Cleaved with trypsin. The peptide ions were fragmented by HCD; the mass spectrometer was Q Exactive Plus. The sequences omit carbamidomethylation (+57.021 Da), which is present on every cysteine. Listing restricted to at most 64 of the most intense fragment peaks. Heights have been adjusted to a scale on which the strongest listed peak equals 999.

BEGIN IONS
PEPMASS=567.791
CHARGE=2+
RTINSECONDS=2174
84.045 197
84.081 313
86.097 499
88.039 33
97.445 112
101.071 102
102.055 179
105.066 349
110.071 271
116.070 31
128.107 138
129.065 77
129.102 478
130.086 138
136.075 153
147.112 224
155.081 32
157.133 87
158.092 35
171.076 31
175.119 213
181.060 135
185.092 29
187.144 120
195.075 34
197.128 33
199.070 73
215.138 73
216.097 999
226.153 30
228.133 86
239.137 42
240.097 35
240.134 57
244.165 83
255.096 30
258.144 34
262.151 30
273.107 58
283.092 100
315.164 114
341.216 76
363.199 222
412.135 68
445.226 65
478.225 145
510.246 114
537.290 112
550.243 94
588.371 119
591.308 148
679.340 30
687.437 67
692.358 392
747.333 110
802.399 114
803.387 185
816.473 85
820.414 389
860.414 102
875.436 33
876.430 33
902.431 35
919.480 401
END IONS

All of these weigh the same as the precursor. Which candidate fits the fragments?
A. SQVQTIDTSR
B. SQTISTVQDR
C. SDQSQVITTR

Final answer: A, SQVQTIDTSR.

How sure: confident, 99%
Explained peaks: 84.045 Q-17 immonium; 86.097 L/I immonium; 88.039 D immonium; 101.071 Q immonium; 158.092 y1-17; 175.119 y1; 187.144 int TI-28; 197.128 int TI-18; 199.070 b2-17; 215.138 int TI; 216.097 b2; 228.133 int QV; 262.151 y2; 315.164 b3; 363.199 y3; 478.225 y4; 591.308 y5; 692.358 y6; 802.399 y7-18; 803.387 y7-17; 820.414 y7; 919.480 y8